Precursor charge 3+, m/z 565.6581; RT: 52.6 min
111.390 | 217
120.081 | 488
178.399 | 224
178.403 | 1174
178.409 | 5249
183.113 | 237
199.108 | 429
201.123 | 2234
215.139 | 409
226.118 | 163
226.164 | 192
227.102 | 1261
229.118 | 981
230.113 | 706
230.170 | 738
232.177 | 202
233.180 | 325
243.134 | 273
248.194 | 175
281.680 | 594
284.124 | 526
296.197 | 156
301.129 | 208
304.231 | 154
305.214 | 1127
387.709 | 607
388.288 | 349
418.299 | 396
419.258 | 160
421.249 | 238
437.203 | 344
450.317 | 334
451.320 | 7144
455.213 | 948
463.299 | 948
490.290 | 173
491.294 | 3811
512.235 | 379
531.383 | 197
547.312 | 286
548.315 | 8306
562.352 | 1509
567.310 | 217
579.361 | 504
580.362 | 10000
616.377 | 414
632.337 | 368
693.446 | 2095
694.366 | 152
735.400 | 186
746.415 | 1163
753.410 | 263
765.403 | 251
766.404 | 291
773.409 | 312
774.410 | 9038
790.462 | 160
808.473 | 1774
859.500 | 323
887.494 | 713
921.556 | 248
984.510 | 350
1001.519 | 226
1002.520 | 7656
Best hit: [TMTpro]-WGPELDIEK[TMTpro]
Est. probability: 99%
Formula: C66[13C]14H125N13[15N]4O22
Calculated mass: 1693.9536 Da
Precursor mass error: -0.7 ppm
Bond coverage: 7 of 8
Neutral mass: 1693.952 Da
Peaks accounted for: y1 (451.320), y1++ (226.164), y2 (580.362), y3 (693.446), y4 (808.473), y5 (921.556), b1 (491.294), b2 (548.315), b4 (774.410), b5 (887.494), b6 (1002.520), y2-H2O (562.352), y2-H2O++ (281.680), y4-H2O (790.462), b6-H2O (984.510), a1 (463.299), a4 (746.415), a5 (859.500), PE-CO internal (199.108), LD-CO internal (201.123), EL-CO internal (215.139), PE internal (227.102), LD internal (229.118), EL internal (243.134), GPE internal (284.124), PELD internal (455.213), whole tag (305.214)

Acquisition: Species: Homo sapiens. Cells lysed in 8 M urea/EPPS, reduced (TCEP), alkylated (iodoacetamide), methanol-chloroform precipitated, trypsin digested, TMT labelled and fractionated; analysed on Orbitrap Fusion Lumos. The protease here was trypsin. Spectra from Orbitrap Fusion Lumos, fragmentation method HCD.